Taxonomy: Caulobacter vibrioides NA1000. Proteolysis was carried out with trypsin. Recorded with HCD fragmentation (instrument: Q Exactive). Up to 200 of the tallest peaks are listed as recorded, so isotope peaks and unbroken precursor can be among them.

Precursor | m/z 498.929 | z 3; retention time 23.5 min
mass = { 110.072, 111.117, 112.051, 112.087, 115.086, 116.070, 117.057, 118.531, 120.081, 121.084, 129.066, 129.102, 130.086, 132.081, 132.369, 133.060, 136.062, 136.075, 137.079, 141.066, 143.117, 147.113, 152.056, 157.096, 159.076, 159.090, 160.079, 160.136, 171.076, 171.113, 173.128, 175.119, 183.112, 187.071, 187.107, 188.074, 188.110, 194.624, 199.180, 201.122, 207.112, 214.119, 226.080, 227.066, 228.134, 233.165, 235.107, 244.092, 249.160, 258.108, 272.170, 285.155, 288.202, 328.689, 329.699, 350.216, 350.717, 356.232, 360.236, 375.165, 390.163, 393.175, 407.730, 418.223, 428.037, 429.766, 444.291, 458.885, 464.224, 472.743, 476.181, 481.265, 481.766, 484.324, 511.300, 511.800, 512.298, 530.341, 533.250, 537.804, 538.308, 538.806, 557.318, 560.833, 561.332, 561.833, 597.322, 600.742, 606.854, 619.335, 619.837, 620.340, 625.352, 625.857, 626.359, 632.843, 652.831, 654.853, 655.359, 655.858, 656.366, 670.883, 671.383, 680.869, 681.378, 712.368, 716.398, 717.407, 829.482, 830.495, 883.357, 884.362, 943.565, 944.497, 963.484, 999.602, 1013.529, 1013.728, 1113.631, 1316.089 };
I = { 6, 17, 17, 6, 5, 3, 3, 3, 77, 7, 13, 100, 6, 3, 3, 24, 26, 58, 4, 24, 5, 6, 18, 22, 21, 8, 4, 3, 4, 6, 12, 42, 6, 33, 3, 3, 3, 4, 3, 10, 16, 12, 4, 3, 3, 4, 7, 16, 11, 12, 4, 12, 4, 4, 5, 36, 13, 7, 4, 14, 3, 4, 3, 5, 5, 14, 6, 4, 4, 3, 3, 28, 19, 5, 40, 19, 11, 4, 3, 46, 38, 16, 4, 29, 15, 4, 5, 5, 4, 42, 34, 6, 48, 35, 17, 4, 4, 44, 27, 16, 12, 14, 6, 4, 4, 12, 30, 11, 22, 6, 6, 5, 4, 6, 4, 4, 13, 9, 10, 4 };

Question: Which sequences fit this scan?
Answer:
1. ADAYIFDAVRTPR - almost certain, 99%

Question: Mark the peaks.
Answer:
120.081 imm F
136.075 imm Y
537.804 y9 2+
654.853 y11 2+
175.119 y1
619.335 y10 2+
538.308 y9 2+ M+1
350.216 y6 2+
619.837 y10 2+ M+1
187.071 b2
481.265 y8 2+
655.359 y11 2+ M+1
159.076 a2
481.766 y8 2+ M+1
538.806 y9 2+ M+2
655.858 y11 2+ M+2
350.717 y6 2+ M+1
258.108 b3
656.366 y11 2+ M+3
712.368 y12 2+
121.084 imm F M+1
944.497 y8-NH3
620.340 y10 2+ M+2
112.087 imm R-NH3
137.079 imm Y M+1
272.170 y2
160.079 a2 M+1
472.743 y8-NH3 2+
407.730 y7 2+
188.074 b2 M+1

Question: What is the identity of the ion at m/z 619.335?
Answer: Identity of m/z 619.335: y10 2+ - the last 10 residues (YIFDAVRTPR), charge 2+.